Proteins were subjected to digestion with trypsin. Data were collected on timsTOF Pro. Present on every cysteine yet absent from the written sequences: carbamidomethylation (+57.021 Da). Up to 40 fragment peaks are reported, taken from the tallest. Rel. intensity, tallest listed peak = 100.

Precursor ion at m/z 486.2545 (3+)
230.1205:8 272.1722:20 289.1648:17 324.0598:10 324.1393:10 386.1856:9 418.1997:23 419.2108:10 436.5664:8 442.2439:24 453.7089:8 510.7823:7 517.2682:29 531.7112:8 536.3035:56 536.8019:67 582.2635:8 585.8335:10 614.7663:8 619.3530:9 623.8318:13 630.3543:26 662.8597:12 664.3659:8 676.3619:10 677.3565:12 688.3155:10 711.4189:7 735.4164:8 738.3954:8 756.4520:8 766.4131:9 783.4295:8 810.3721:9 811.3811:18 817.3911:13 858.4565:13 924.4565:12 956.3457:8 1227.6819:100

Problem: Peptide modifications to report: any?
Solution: No.

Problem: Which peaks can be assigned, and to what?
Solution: y11 = 1227.68; y9++ iso1 = 536.80; y9++ = 536.30; y4 = 517.27; y5 = 630.35; y3 = 418.20; y2 = 289.16; y7 = 858.46; y12-NH3++ = 662.86; y10++ = 585.83; b8-NH3 = 810.37; b6-NH3 = 582.26

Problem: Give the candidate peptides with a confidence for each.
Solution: DNGVGRLDLVENR, probability 0.99

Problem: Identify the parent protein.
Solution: Argininosuccinate synthase (argG, B8GXL9), residues 258 to 270.

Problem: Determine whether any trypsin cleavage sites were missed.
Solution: The peptide has 1, after R6.

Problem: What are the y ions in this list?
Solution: y2, y3, y4, y5, y7, y9, y10 and y11.